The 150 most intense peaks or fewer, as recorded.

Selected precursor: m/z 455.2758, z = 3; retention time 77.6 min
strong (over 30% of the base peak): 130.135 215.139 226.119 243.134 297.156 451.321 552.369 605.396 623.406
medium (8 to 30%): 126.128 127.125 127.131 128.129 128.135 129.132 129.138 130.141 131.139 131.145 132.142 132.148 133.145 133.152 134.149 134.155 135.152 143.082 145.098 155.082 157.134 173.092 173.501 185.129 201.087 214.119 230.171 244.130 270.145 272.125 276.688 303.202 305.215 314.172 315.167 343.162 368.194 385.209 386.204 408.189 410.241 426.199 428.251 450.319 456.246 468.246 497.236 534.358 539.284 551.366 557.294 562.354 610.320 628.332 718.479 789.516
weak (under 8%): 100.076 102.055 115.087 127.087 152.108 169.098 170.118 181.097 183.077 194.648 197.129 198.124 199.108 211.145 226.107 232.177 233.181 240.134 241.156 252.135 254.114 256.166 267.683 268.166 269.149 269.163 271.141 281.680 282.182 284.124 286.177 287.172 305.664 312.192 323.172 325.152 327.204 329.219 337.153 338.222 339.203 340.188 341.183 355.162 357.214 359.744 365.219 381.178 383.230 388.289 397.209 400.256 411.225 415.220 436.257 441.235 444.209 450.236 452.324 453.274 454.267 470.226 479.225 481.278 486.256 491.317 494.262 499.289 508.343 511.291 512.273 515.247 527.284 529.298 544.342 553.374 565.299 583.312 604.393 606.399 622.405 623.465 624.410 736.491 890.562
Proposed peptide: LEAAATALATK(+304.21)
Reliability: 0.98
Alternatives: none
PTMs: a TMTpro tag on K11
Elemental formula: C54[13C]7H107N13[15N]2O19
Calculated monoisotopic mass: 1362.8043 Da
Mass error: +0.9 ppm
Matched intensity: 73%
Backbone bonds with an ion: 8 of 10
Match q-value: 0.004
Protein match: Large ribosomal subunit protein uL4 (Rpl4, Q9D8E6)
Protein positions: 354-364
Species: Mus musculus
Observed mass: 1362.806 Da
Stretches of unproven order: L1-E2, A5-T6
Peak annotations: y1 (451.32) | y2 (552.37) | y2(2+) (276.69) | y3 (623.41) | y4 (736.49) | b2 (243.13) | b3 (314.17) | b4 (385.21) | b6 (557.29) | b7 (628.33) | y2-18 (534.36) | y2-18(2+) (267.68) | y3-18 (605.40) | y3-18(2+) (303.20) | y4-18 (718.48) | y4-18(2+) (359.74) | y5-18 (789.52) | y6-18 (890.56) | b6-18 (539.28) | b7-18 (610.32) | a2 (215.14) | a3 (286.18) | a4 (357.21) | a6 (529.30) | int AA-28 (115.09) | int AA (143.08) | int AT-28 (145.10) | int AT-18 (155.08) | int AL-28 (157.13) | int AT (173.09) | int EA-18 (183.08) | int AL (185.13) | int EA (201.09) | int AAA (214.12) | int AAT-18 (226.12) | int AAT (244.13) | int EAA-18 (254.11) | int ALA (256.17) | int EAA (272.13) | int AAAT (315.17) | int EAAA (343.16) | immonium E (102.06) | cleaved tag (305.22) | tag reporter (126.13) | tag reporter (127.13) | tag reporter (127.13) | tag reporter (128.13) | tag reporter (128.14) | tag reporter (129.13) | tag reporter (129.14) | tag reporter (130.14) | tag reporter (130.14) | tag reporter (131.14) | tag reporter (131.15) | tag reporter (132.14) | tag reporter (132.15) | tag reporter (133.15) | tag reporter (133.15) | tag reporter (134.15) | tag reporter (134.16) | tag reporter (135.15) | y1 13C (452.32) | y2 13C (553.37) | y3-18 13C (606.40) | y3 13C (624.41)

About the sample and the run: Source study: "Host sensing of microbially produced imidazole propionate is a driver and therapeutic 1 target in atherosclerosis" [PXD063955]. Source species: Mus musculus. Protein digestion was performed with trypsin. Recorded with HCD fragmentation (instrument: Orbitrap Fusion).